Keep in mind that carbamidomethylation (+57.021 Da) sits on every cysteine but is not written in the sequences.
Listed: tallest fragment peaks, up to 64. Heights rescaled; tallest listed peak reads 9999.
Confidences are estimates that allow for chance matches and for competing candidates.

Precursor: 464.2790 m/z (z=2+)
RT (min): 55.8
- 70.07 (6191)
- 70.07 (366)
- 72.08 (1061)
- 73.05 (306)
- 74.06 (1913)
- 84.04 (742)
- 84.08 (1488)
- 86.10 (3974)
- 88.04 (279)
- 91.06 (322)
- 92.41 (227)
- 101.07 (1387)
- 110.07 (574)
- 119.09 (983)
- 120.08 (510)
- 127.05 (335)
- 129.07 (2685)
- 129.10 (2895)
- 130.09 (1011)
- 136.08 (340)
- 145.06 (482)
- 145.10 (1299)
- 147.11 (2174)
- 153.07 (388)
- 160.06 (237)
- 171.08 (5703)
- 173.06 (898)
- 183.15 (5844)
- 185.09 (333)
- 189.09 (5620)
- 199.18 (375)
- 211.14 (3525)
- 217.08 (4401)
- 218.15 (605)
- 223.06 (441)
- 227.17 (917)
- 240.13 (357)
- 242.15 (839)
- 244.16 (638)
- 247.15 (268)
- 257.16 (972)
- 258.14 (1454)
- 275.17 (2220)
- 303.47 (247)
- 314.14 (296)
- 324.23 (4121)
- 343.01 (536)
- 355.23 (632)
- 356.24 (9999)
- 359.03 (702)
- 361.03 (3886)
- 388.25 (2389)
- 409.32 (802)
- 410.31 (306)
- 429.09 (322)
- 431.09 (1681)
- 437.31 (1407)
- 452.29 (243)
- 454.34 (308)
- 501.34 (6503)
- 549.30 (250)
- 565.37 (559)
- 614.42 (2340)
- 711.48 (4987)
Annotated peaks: 147.11 y(1) +K, 275.17 y(2) +Q, 388.25 y(3) +I, 501.34 y(4) +L, 614.42 y(5) +I, 711.48 y(6) +P, 356.24 y(6)^2+, 217.08 b(2) +TD, 314.14 b(3) +P, 129.10 y(1)-H2O, 130.09 y(1)-NH3, 257.16 y(2)-H2O, 258.14 y(2)-NH3, 74.06 a(1), 189.09 a(2), 183.15 PI-CO internal, 199.18 IL-CO internal, 211.14 PI internal, 227.17 IL internal, 242.15 IQ internal, 324.23 PIL internal, 355.23 LIQ internal, 437.31 PILI internal, 565.37 PILIQ internal, 70.07 P immonium, 84.04 Q-NH3 immonium, 84.08 K-NH3 immonium, 86.10 L/I immonium, 88.04 D immonium, 101.07 Q immonium
Hits: {"TDPILIQK": "confident"}
Modified residues: none | Calculated monoisotopic mass: 926.5437 Da | Cleavages seen: 6 of 7 | Protein match: Metal-dependent hydrolase (BATR1942_12750, A0ABN3ZE40) | Protein positions: 51-58 | Organism: Bacillus atrophaeus

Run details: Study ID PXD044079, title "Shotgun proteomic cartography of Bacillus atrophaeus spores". The sample material stems from Bacillus atrophaeus ATCC 9372. Conditions of this sample: strain: ATCC 9372; material: spores; extract: SDS-PAGE single band, trypsin digest. Enzyme: trypsin. Spectra from Q Exactive HF.